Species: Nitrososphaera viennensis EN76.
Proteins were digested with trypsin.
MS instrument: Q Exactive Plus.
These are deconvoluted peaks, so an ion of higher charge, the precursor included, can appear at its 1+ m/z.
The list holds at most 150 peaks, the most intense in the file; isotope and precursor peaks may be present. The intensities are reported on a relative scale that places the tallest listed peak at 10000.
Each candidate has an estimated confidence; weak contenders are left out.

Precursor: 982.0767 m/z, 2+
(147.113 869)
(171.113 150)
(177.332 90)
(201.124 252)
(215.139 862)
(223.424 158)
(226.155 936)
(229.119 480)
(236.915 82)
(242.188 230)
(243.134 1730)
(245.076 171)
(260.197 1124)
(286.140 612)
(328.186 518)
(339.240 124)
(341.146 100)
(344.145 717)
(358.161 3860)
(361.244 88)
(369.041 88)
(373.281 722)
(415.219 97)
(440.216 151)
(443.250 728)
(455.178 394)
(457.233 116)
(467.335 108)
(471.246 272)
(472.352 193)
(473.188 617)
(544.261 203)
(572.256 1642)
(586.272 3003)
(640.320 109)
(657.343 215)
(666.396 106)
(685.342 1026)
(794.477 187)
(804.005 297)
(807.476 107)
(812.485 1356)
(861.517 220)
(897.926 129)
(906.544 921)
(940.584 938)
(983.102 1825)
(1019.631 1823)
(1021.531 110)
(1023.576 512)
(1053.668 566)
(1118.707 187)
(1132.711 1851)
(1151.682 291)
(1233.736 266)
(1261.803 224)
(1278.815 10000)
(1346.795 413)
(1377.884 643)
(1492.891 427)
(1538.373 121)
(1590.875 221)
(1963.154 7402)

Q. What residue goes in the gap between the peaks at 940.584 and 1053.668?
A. They sit 113.084 apart, and that matches leucine or isoleucine (L/I) (residue mass 113.084).

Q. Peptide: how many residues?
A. The peptide is 17 residues long.

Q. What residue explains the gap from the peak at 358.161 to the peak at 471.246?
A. Difference 113.085, in line with leucine or isoleucine (L/I) (residue mass 113.084).

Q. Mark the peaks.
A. 147.113: y_1, 201.124: internal DI-CO, 215.139: a_2, 226.155: internal PK, 229.119: internal DI, 242.188: y_2-H2O, 243.134: b_2, 245.076: internal ED, 260.197: y_2, 328.186: internal IDV, 339.240: internal PKI, 341.146: internal PNE, 344.145: internal DID, 358.161: b_3, 373.281: y_3, 440.216: internal PNEV, 443.250: a_4, 467.335: internal PKIK, 471.246: b_4, 472.352: y_4, 473.188: internal EDID, 586.272: b_5, 657.343: a_6, 685.342: b_6, 794.477: y_7-H2O, 812.485: y_7, 940.584: y_8, 1023.576: b_9, 1053.668: y_9, 1278.815: y_11, 1377.884: y_12, 1590.875: b_14, 1963.154: precursor

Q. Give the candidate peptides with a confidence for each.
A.
1. IEDIDVPKIKPNEVLIK: secure, 99%